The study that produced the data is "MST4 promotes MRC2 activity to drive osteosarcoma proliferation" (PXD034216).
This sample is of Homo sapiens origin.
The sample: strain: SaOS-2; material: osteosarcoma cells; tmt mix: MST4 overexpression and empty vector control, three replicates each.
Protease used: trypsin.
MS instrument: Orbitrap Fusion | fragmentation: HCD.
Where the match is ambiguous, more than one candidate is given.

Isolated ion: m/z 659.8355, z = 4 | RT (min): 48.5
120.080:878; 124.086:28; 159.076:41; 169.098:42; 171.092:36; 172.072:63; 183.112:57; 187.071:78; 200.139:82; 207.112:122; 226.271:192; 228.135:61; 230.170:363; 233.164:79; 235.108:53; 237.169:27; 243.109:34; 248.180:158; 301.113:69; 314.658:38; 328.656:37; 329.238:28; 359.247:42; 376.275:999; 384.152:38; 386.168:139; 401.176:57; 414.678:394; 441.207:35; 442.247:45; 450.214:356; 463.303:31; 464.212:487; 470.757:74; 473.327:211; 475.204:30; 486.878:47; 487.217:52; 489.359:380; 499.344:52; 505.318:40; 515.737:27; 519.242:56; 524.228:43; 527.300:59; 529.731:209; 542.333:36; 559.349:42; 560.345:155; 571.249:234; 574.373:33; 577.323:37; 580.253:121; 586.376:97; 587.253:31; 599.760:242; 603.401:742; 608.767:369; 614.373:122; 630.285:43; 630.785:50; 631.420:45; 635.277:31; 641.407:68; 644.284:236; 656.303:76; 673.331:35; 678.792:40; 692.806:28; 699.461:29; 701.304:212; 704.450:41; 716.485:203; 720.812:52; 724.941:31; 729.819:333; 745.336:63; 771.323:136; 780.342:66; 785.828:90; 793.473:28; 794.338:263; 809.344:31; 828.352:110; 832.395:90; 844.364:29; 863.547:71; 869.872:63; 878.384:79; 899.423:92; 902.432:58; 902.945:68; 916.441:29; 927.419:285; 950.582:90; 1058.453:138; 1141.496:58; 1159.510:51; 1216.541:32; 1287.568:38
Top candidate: (tmt)-C(cam)EHDGVMTGANGEVSFINIK(tmt)
Confidence: confident
Elemental formula: C107[13C]8H184N28[15N]2O36S2; Precursor error: -0.4 ppm; Bond coverage: 18 of 19; From protein: Eukaryotic translation initiation factor 3 subunit D (EIF3D, O15371); Position in protein: 375-394; Protein's organism: Homo sapiens; Observed mass: 2635.313 Da; Order taken from the database: C1-E2
Fragment matches: {"120.080": "immonium F", "159.076": "internal TG", "172.072": "internal NG", "187.071": "internal GE", "200.139": "internal IN-CO", "207.112": "internal SF-CO", "228.135": "internal IN", "230.170": "cleaved tag", "235.108": "internal SF", "243.109": "internal GAN", "301.113": "internal NGE", "328.656": "b3++", "359.247": "y1-NH3", "376.275": "y1", "386.168": "b4++", "414.678": "b5++", "464.212": "b6++", "489.359": "y2", "519.242": "b2", "529.731": "b7++", "571.249": "b8-H2O++", "580.253": "b8++", "586.376": "y3-NH3", "599.760": "b9-H2O++", "603.401": "y3", "608.767": "b9++", "635.277": "b10-H2O++", "644.284": "b10++", "656.303": "b3", "699.461": "y4-NH3", "701.304": "b11++", "716.485": "y4", "720.812": "b12-H2O++", "729.819": "b12++", "771.323": "b4", "785.828": "b13-NH3++", "794.338": "b13++", "828.352": "b5", "863.547": "y5", "878.384": "b15-H2O++", "899.423": "a6", "927.419": "b6", "950.582": "y6", "1058.453": "b7", "1141.496": "b8-H2O", "1159.510": "b8", "1216.541": "b9", "1287.568": "b10"}